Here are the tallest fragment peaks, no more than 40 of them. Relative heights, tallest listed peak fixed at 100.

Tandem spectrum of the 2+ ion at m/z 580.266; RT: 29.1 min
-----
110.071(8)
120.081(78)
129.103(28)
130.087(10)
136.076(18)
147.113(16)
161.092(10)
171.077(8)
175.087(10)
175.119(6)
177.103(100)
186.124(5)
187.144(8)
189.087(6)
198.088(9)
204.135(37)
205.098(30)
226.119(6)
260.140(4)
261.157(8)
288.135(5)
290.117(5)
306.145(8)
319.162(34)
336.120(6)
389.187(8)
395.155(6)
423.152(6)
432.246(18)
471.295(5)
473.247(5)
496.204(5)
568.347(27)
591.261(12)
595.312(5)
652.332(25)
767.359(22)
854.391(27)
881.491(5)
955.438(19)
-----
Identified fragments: [(147.113, "y1 +K"), (204.135, "y2 +G"), (319.162, "y3 +D"), (432.246, "y4 +I"), (595.312, "y5 +Y"), (652.332, "y6 +G"), (767.359, "y7 +D"), (854.391, "y8 +S"), (955.438, "y9 +T"), (205.098, "b2 +GF"), (306.145, "b3 +T"), (129.103, "y1-H2O"), (130.087, "y1-NH3"), (186.124, "y2-H2O"), (288.135, "b3-H2O"), (177.103, "a2"), (161.092, "internal TS-CO"), (171.077, "internal TS-H2O"), (189.087, "internal TS"), (336.120, "internal DGY"), (423.152, "internal SDGY"), (120.081, "F immonium"), (136.076, "Y immonium")]
Putative peptide: GFTSDGYIDGK, confident
Calculated mass: 1158.5193 Da; Share of listed intensity explained: 79%; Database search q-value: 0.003; Observed mass: 1158.517 Da; Order taken from the database: G1-F2

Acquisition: Protease used: trypsin. Fragmentation = HCD.